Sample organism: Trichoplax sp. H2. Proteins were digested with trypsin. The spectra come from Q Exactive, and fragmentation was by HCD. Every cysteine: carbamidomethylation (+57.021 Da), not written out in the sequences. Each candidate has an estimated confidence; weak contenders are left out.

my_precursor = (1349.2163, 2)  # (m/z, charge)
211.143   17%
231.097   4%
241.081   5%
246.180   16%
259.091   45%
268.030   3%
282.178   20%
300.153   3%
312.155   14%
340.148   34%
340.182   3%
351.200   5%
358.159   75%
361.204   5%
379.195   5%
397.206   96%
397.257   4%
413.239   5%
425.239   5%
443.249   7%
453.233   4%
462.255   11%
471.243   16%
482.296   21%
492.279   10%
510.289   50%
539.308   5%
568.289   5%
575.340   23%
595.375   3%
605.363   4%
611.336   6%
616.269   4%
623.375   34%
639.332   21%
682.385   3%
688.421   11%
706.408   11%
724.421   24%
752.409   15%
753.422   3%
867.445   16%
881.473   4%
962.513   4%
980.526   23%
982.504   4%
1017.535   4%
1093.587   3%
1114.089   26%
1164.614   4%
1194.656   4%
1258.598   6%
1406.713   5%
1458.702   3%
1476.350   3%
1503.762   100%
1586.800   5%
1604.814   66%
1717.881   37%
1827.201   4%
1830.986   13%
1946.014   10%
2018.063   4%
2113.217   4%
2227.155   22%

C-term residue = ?
That is lysine (K).

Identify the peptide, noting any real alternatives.
- EEVIPLADIITPNQFEAEILTDVK | near certain, 98%

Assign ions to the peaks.
246.180 = y2; 361.204 = y3; 462.255 = y4; 575.340 = y5; 688.421 = y6; 1017.535 = y9; 1164.614 = y10; 1406.713 = y12; 1503.762 = y13; 1604.814 = y14; 1717.881 = y15; 1830.986 = y16; 1946.014 = y17; 2227.155 = y20; 1114.089 = y20++; 259.091 = b2; 358.159 = b3; 471.243 = b4; 568.289 = b5; 752.409 = b7; 867.445 = b8; 980.526 = b9; 1194.656 = b11; 1586.800 = y14-H2O; 241.081 = b2-H2O; 340.148 = b3-H2O; 453.233 = b4-H2O; 962.513 = b9-H2O; 231.097 = a2; 443.249 = a4; 724.421 = a7; 211.143 = IP internal; 282.178 = PLA internal; 300.153 = LAD internal; 397.206 = PLAD internal; 413.239 = LADI internal; 510.289 = PLADI internal; 616.269 = PNQFE internal; 623.375 = PLADII internal

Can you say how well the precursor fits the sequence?
Expected m/z 1349.2153; deviation +0.7 ppm.

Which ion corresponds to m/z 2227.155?
m/z 2227.155 corresponds to y20, i.e. the last 20 residues (PLADIITPNQFEAEILTDVK), charge 1+.

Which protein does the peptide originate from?
Pyridoxal kinase (TRIADDRAFT_25994, B3RX60, Trichoplax adhaerens), residues 133 to 156.

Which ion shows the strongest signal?
m/z: 1503.762 | Ion: y13 | Description: the last 13 residues (PNQFEAEILTDVK), charge 1+